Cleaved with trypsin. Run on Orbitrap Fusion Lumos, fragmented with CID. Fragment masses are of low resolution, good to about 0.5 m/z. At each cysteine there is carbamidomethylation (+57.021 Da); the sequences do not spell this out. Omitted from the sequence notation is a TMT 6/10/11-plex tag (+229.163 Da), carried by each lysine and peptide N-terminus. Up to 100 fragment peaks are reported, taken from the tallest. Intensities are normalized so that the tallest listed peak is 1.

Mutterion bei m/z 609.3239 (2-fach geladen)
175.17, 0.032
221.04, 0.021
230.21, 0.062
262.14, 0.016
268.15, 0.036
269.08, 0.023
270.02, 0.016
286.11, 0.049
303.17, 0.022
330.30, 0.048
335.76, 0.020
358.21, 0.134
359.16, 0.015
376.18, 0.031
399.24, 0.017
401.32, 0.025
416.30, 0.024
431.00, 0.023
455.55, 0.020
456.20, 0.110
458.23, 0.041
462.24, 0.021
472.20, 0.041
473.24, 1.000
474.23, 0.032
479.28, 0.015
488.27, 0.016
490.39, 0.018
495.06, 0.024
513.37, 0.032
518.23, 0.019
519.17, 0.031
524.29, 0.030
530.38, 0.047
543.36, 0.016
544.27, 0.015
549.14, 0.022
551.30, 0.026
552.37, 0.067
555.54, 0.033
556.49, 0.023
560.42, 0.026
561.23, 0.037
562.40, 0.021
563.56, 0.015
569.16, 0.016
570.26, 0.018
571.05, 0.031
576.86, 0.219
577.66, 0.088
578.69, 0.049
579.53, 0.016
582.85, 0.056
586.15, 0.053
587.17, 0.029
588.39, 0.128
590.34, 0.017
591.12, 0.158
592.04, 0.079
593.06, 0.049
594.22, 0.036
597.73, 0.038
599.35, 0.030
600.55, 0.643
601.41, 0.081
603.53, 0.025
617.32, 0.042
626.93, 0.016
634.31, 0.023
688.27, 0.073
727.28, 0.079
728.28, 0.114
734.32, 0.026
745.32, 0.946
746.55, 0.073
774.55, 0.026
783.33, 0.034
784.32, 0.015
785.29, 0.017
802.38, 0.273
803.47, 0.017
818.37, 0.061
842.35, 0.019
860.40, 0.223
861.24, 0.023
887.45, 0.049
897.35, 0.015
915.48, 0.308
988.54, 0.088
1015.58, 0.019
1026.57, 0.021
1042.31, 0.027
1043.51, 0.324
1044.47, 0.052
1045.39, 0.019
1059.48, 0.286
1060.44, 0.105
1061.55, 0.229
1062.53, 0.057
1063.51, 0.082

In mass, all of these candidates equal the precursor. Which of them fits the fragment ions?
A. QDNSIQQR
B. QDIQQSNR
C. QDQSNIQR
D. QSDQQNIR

Option: C; peptide: QDQSNIQR. Matched b and y ions per candidate: 11 for A, 10 for B, 15 for C and 8 for D.

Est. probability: 0.99
Explained peaks: {"y1": 175.17, "y2": 303.17, "y3": 416.30, "y4": 530.38, "y5": 617.32, "y6": 745.32, "y7": 860.40, "b1": 358.21, "b2": 473.24, "b4": 688.27, "b5": 802.38, "b6": 915.48, "b7": 1043.51, "y2-NH3": 286.11, "y5-H2O": 599.35, "y6-H2O": 727.28, "y6-NH3": 728.28, "b2-NH3": 456.20, "b7-NH3": 1026.57, "a1": 330.30, "a6": 887.45, "parent-H2O²⁺": 600.55, "b1 13C": 359.16, "b2 13C": 474.23, "b5 13C": 803.47, "y7 13C": 861.24, "b7 13C": 1044.47}